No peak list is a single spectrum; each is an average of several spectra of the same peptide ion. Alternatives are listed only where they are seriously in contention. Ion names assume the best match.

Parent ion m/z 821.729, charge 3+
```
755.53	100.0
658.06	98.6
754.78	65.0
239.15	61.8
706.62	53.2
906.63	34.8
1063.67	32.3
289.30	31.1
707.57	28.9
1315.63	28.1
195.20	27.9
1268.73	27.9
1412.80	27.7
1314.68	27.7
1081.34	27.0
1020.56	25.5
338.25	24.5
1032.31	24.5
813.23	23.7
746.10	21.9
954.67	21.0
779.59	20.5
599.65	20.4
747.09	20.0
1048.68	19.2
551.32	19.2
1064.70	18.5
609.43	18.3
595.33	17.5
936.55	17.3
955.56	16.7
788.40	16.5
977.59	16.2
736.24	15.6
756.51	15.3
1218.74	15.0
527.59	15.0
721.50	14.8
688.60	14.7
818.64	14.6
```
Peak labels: 906.63 y8, 977.59 y9 +A, 1048.68 y10 +A, 1268.73 y12 +GY, 1063.67 y20^2, 788.40 y22^3 +HV, 239.15 b2 +TH, 338.25 b3 +V, 779.59 b15^2, 595.33 b17^3 +PE
Proposed peptides:
* THVSTQVM(ox)GTHGYAAPEYIATGR	fairly high, 90%
PTMs: oxidation on M8
Monoisotopic mass: 2462.1649 Da
Share of listed intensity explained: 24%

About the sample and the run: The sample was taken from Zea mays. Fragmented by HCD. Expect fragment mass errors of up to 0.5 m/z.